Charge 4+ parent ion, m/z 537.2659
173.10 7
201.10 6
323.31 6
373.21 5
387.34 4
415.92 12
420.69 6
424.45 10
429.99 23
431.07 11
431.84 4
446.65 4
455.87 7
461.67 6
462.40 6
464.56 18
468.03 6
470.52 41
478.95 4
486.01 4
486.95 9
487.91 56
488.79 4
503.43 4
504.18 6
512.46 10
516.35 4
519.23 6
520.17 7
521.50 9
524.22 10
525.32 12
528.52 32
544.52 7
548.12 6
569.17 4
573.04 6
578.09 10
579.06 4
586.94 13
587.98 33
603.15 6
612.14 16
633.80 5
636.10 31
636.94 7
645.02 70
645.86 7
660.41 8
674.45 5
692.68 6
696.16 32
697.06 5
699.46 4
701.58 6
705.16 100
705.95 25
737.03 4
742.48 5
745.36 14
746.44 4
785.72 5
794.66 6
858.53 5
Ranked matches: {"TKDTLDALNSILTDM[+15.9949]HEGR": "firm"}
Modifications: oxidation on M15
Molecular formula: C88H148N26O34S
Matched intensity: 32%
Backbone bonds with an ion: 5 of 18
Neutral mass: 2145.034 Da
Order not fixed by the main ion series: T1-D6, S10-I11, L12-R19
Ion assignments:
- 645.02: y11 2+
- 487.91: y8 2+
- 587.98: y10 2+
- 429.99: b8 2+
- 745.36: b7
- 586.94: b11 2+
- 578.09: b11-H2O 2+
- 486.95: b9 2+
- 521.50: b10-H2O 2+
- 701.58: y12 2+
- 858.53: b8
- 674.45: b6
- 746.44: b7 isotope
- 737.03: y13 2+

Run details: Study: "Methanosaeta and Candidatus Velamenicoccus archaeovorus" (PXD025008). Recorded for this sample: run type: fraction series; organism: Methanosaeta and Candidatus Velamenicoccus archaeovorus (enrichment culture); material: cells; medium: methanogenic medium with limonene as carbon source; fraction: gel slice 10. The digesting enzyme was trypsin. Fragmentation: CID; instrument: LTQ Orbitrap Velos. Fragments were measured at unit resolution, so match them within 0.5 m/z.